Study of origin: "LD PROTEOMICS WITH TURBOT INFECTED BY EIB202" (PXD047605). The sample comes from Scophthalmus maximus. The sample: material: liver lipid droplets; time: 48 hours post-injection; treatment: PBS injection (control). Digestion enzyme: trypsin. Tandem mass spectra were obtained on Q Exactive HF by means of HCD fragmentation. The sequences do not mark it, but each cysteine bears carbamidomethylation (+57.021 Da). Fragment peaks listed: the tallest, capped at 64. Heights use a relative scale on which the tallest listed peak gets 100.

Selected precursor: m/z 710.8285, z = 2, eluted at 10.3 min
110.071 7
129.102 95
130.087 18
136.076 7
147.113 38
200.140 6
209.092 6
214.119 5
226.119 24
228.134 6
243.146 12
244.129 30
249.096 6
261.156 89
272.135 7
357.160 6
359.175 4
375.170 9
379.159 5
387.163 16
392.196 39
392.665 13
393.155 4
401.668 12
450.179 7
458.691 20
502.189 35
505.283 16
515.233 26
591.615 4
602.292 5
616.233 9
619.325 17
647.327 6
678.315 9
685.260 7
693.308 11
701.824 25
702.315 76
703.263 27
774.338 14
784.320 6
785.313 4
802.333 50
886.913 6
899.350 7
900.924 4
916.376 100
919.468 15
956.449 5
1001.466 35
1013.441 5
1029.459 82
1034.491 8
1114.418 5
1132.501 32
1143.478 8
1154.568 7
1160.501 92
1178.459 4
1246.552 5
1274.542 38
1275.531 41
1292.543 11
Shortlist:
1. RDDDNSVNLMNK [99%]
Modified residues: none; Molecular formula: C55H93N19O23S; Theoretical neutral mass: 1419.6412 Da; Mass error: +0.8 ppm; Bonds covered: 10 of 11; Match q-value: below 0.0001; Precursor neutral mass: 1419.642 Da
Interpreted peaks: y1-18 = 129.102 | y1-17 = 130.087 | y1 = 147.113 | internal-NL-28 = 200.140 | internal-VN = 214.119 | internal-NL = 228.134 | y2-18 = 243.146 | y2-17 = 244.129 | y2 = 261.156 | b2 = 272.135 | internal-NLM = 359.175 | y3-17 = 375.170 | b3 = 387.163 | y3 = 392.196 | b7-18^2 = 392.665 | b7-17^2 = 393.155 | b7^2 = 401.668 | b8-17^2 = 450.179 | b8^2 = 458.691 | b4 = 502.189 | y4 = 505.283 | b9^2 = 515.233 | y5-17 = 602.292 | b5 = 616.233 | y5 = 619.325 | b6-18 = 685.260 | parent-18^2 = 701.824 | parent-17^2 = 702.315 | b6 = 703.263 | a7 = 774.338 | b7-18 = 784.320 | b7-17 = 785.313 | b7 = 802.333 | b8-17 = 899.350 | b8 = 916.376 | y8 = 919.468 | a9 = 1001.466 | b9 = 1029.459 | y9 = 1034.491 | y10-17 = 1132.501 | b10-17 = 1143.478 | b10 = 1160.501 | a11 = 1246.552 | b11 = 1274.542